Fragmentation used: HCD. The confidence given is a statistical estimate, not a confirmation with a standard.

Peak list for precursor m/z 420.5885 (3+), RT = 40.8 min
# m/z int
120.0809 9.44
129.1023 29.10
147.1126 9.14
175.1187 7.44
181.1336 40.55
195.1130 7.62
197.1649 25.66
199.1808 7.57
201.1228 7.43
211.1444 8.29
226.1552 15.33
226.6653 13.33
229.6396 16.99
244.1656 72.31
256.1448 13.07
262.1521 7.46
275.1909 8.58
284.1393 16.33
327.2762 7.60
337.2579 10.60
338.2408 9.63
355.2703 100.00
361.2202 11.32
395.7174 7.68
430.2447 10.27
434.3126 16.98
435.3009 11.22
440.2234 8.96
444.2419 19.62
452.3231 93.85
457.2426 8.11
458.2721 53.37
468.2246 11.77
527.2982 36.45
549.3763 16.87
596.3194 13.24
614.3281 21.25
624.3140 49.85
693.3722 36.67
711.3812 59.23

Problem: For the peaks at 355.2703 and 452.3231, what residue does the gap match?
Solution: With a residue mass of 97.0528, proline (P) matches the gap of 97.0528.

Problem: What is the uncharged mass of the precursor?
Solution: The neutral mass is 1258.744 Da, from (m/z − 1.00728) × 3.

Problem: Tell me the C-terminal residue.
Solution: Lysine [K].

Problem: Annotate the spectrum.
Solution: 147.1126 [y1], 244.1656 [y2], 430.2447 [y3], 527.2982 [y4], 614.3281 [y5], 711.3812 [y6], 355.2703 [b3], 452.3231 [b4], 226.6653 [b4 2+], 549.3763 [b5], 275.1909 [b5 2+], 129.1023 [y1-H2O], 226.1552 [y2-H2O], 596.3194 [y5-H2O], 693.3722 [y6-H2O], 395.7174 [y7-H2O 2+], 444.2419 [y8-H2O 2+], 337.2579 [b3-H2O], 338.2408 [b3-NH3], 434.3126 [b4-H2O], 435.3009 [b4-NH3], 327.2762 [a3], 195.1130 [int PP], 211.1444 [int LP], 256.1448 [int PW-CO], 284.1393 [int PW], 468.2246 [int PSPW]

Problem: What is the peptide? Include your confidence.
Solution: KILPPPSPWPK
How sure: 99%

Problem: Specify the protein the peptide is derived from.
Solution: ADP-ribosylation factor-binding protein GGA2 (GGA2, Q9UJY4), residues 171 to 181.

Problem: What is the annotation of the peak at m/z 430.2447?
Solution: m/z 430.2447 represents y3, namely the last 3 residues (WPK), charge 1+.

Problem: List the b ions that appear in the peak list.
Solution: b3, b4 and b5.

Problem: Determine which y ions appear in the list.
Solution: y1, y2, y3, y4, y5 and y6.